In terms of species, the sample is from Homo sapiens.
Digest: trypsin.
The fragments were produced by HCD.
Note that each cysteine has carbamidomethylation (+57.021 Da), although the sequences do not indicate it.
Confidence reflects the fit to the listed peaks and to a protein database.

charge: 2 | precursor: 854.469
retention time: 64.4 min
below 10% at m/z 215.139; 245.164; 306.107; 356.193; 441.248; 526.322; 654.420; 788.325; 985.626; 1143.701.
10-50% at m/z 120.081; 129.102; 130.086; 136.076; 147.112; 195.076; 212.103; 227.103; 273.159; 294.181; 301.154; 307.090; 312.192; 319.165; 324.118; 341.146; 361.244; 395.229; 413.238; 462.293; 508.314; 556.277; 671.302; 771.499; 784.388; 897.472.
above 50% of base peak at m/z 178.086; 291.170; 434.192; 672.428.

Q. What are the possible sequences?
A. [Acetyl]-YLDMGTTLVPLTTLK 99%

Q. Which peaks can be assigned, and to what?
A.
129.10,y1-H2O
130.09,y1-NH3
136.08,immonium Y
147.11,y1
178.09,a1
215.14,int(TL)
291.17,a2
301.15,b2-H2O
312.19,int(PLT)
319.17,b2
361.24,y3
413.24,int(PLTT)
434.19,b3
462.29,y4
526.32,int(PLTTL)
654.42,y6-H2O
672.43,y6
771.50,y7
985.63,y9
1143.70,y11
Likely interfering peptide: NPELQNLLLDDFFK, 2+, precursor 853.44. Ions: b2 212.10, y2 294.18, b3 341.15, y3 441.25, y4 556.28, y5 671.30, y6 784.39, y7 897.47